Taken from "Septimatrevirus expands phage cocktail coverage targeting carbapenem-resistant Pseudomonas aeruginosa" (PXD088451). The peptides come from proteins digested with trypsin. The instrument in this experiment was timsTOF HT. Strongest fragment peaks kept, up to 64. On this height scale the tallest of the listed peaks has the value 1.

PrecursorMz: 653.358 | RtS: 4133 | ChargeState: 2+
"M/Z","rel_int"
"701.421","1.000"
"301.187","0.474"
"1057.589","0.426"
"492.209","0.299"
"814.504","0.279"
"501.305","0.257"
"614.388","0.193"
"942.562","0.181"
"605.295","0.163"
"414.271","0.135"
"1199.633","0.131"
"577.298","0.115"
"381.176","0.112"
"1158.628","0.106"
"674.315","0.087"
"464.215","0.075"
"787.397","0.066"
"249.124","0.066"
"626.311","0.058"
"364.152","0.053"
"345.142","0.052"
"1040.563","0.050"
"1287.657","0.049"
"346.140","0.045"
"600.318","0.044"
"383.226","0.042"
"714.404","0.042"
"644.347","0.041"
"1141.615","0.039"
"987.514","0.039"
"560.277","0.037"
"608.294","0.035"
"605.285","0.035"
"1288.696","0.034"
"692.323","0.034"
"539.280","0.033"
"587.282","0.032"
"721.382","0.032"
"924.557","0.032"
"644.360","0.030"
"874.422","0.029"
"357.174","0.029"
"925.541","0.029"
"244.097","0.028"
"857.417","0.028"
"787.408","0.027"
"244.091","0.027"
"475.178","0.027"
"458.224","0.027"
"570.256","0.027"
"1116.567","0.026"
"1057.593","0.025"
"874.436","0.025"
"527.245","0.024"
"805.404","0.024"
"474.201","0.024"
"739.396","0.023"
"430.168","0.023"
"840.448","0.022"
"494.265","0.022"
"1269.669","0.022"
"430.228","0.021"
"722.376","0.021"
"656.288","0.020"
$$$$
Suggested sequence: FTDQISISLPGK (prob. 0.99)
Modified residues: none
Formula: C59H96N14O19
Explained intensity: 80%
Residues the ladder does not order: P10-K12
Assignments: int DQ (244.091); b2 (249.124); y3 (301.187); int TDQ (345.142); b3-18 (346.140); int DQI (357.174); b3 (364.152); y4 (414.271); int TDQI (458.224); a4 (464.215); b4-18 (474.201); b4-17 (475.178); b4 (492.209); y5 (501.305); a5 (577.298); b5-18 (587.282); b5 (605.295); y6 (614.388); parent-18^2 (644.347); b6-18 (674.315); b6 (692.323); y7 (701.421); b7-18 (787.397); b7 (805.404); y8 (814.504); b8-18 (874.436); y9-18 (924.557); y9-17 (925.541); y9 (942.562); b9-18 (987.514); y10-17 (1040.563); y10 (1057.589); y11-17 (1141.615); y11 (1158.628)